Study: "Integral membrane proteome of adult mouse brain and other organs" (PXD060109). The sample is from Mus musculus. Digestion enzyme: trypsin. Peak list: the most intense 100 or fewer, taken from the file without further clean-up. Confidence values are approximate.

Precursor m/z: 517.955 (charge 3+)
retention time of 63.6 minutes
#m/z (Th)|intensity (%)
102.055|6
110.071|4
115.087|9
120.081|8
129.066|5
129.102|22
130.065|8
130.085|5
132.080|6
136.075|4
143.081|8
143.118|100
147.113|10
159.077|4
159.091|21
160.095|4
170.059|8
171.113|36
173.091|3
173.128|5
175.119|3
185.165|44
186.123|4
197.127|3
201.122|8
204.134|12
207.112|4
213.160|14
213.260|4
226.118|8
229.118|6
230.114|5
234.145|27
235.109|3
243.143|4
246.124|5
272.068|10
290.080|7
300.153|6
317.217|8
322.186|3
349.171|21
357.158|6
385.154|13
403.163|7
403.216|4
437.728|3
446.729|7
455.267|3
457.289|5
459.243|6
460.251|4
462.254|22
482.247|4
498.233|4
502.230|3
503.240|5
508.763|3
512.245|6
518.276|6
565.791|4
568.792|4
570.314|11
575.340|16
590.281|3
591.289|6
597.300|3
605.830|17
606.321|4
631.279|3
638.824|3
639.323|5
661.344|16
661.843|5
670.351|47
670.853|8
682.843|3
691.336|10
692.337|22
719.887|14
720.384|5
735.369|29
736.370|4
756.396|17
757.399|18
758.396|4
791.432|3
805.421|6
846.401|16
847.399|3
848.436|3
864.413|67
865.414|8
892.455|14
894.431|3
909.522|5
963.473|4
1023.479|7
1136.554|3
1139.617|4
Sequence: LVEATEGLRHEIGK 0.99
Mods: none | Chemical formula: C67H114N20O22 | Theoretical neutral mass: 1550.8417 Da | Neutral mass: 1550.843 Da
Labelled peaks: 102.055 = immonium E; 110.071 = immonium H; 129.102 = y1-H2O+; 130.085 = y1-NH3+; 147.113 = y1+; 185.165 = a2+; 186.123 = y2-H2O+; 204.134 = y2+; 213.160 = b2+; 300.153 = int. VEA; 317.217 = y3+; 455.267 = y8++; 570.314 = y10++; 605.830 = y11++; 661.344 = y12-H2O++; 661.843 = y12-H2O++ isotope; 670.351 = y12++; 670.853 = y12++ isotope; 719.887 = y13++; 720.384 = y13++ isotope; 909.522 = y8+; 1139.617 = y10+